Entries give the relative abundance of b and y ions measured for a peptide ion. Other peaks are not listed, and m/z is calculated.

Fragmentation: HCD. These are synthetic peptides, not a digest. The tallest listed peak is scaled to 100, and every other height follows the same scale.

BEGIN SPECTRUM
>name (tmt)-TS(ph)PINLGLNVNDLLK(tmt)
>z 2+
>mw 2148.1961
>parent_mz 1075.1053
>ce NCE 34
|mass|Abundance|label|
|---:|---:|---:|
|331.218|18|b1|
|376.276|100|y1|
|489.360|33|y2|
|498.216|25|b2|
|602.444|58|y3|
|708.353|10|b4|
|717.471|12|y4|
|822.396|13|b5|
|831.514|23|y5|
|930.582|12|y6|
|992.502|6|b7|
|1044.625|21|y7|
|1157.709|11|y8|
|1214.731|35|y9|
|1327.815|9|y10|
|1441.858|14|y11|
|1547.767|6|b12|
|1651.994|32|y13|
END SPECTRUM

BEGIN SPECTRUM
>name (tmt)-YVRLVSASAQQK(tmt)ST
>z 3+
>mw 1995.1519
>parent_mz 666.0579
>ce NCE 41
|mass|Abundance|label|
|---:|---:|---:|
|120.066|10|y1|
|207.098|14|y2|
|324.705|83|b3²⁺|
|381.247|21|b4²⁺|
|393.234|62|b1|
|430.781|14|b5²⁺|
|474.297|31|b6²⁺|
|492.302|69|b2|
|509.816|24|b7²⁺|
|553.332|72|b8²⁺|
|564.355|100|y3|
|588.851|34|b9²⁺|
|648.403|14|b3|
|652.880|83|b10²⁺|
|692.414|79|y4|
|716.909|52|b11²⁺|
|761.487|17|b4|
|802.470|21|y13²⁺|
|820.473|48|y5|
|891.510|21|y6|
|947.588|14|b6|
|978.542|34|y7|
|1018.625|21|b7|
|1049.579|17|y8|
|1105.657|24|b8|
|1136.611|24|y9|
|1176.694|31|b9|
|1304.752|34|b10|
|1432.811|28|b11|
END SPECTRUM

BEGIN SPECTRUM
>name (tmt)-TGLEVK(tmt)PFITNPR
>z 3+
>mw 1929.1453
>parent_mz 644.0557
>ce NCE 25
|mass|Abundance|label|
|---:|---:|---:|
|175.119|7|y1|
|272.172|11|y2|
|331.218|9|b1|
|487.262|4|y4|
|501.323|6|b3|
|543.850|100|b6²⁺|
|592.376|6|b7²⁺|
|600.346|4|y5|
|601.366|11|y8²⁺|
|630.366|39|b4|
|650.901|52|y9²⁺|
|665.910|11|b8²⁺|
|715.422|9|y10²⁺|
|722.452|14|b9²⁺|
|771.964|6|y11²⁺|
|772.976|12|b10²⁺|
|800.475|24|y12²⁺|
|829.998|56|b11²⁺|
|844.468|44|y7|
|878.524|13|b12²⁺|
END SPECTRUM

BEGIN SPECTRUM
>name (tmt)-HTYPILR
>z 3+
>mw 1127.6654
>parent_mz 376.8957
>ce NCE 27
|mass|Abundance|label|
|---:|---:|---:|
|175.119|10|y1|
|184.118|5|b1²⁺|
|234.642|14|b2²⁺|
|249.674|35|y4²⁺|
|288.203|11|y2|
|316.174|2|b3²⁺|
|331.205|2|y5²⁺|
|367.229|25|b1|
|401.287|15|y3|
|468.277|37|b2|
|498.340|100|y4|
|631.340|7|b3|
|661.403|4|y5|
END SPECTRUM

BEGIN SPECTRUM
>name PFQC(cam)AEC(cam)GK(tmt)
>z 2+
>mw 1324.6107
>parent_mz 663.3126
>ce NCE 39
|mass|Abundance|label|
|---:|---:|---:|
|245.128|45|b2|
|373.187|38|b3|
|376.276|26|y1|
|433.297|60|y2|
|533.218|7|b4|
|593.328|100|y3|
|722.370|67|y4|
|793.408|59|y5|
|953.438|61|y6|
|1081.497|12|y7|
END SPECTRUM

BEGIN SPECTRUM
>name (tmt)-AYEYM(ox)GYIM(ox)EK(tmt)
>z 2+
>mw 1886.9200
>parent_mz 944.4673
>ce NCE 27
|mass|Abundance|label|
|---:|---:|---:|
|301.207|76|b1|
|376.276|85|y1|
|464.271|48|b2|
|505.318|31|y2|
|593.313|100|b3|
|652.354|36|y3|
|756.377|53|b4|
|765.438|24|y4|
|794.367|6|y10²⁺|
|928.501|10|y5|
|960.433|7|b6|
|985.523|29|y6|
|1123.497|16|b7|
|1132.558|9|y7|
|1236.581|17|b8|
|1295.621|11|y8|
|1587.727|8|y10|
END SPECTRUM

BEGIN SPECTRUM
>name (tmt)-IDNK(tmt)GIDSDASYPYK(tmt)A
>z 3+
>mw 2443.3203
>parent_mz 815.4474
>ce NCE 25
|mass|Abundance|label|
|---:|---:|---:|
|343.254|5|b1|
|354.218|10|y4²⁺|
|435.750|4|y5²⁺|
|447.313|5|y2|
|458.281|20|b2|
|465.295|6|b4²⁺|
|493.805|3|b5²⁺|
|550.347|12|b6²⁺|
|607.861|100|b7²⁺|
|610.376|3|y3|
|651.377|6|b8²⁺|
|707.429|49|y4|
|708.890|76|b9²⁺|
|744.409|20|b10²⁺|
|787.925|24|b11²⁺|
|869.457|35|b12²⁺|
|870.492|9|y5|
|957.524|5|y6|
|994.030|11|y14²⁺|
|999.515|1|b14²⁺|
|1028.561|13|y7|
|1051.544|3|y15²⁺|
|1230.620|11|y9|
|1345.647|1|y10|
END SPECTRUM

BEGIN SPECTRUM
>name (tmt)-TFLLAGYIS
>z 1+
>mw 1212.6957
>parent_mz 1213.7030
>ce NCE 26
|mass|Abundance|label|
|---:|---:|---:|
|331.218|5|b1|
|478.286|13|b2|
|591.370|40|b3|
|704.454|66|b4|
|775.492|73|b5|
|832.513|45|b6|
|883.492|1|y8|
|995.576|100|b7|
|1108.660|96|b8|
END SPECTRUM

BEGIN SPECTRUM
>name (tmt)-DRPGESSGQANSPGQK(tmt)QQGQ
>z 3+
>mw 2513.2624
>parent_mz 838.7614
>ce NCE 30
|mass|Abundance|label|
|---:|---:|---:|
|345.197|10|b1|
|550.307|90|y8²⁺|
|572.283|40|b9²⁺|
|593.823|40|y9²⁺|
|607.802|30|b10²⁺|
|650.844|10|y10²⁺|
|664.823|70|b11²⁺|
|686.363|20|y11²⁺|
|708.339|100|b12²⁺|
|785.376|10|b14²⁺|
|817.473|20|y5|
|849.406|10|b15²⁺|
|1002.553|20|y7|
|1028.035|10|b16²⁺|
|1085.544|10|y19²⁺|
|1092.064|10|b17²⁺|
|1099.606|70|y8|
|1143.559|10|b9|
|1328.639|10|b11|
|1415.671|10|b12|
END SPECTRUM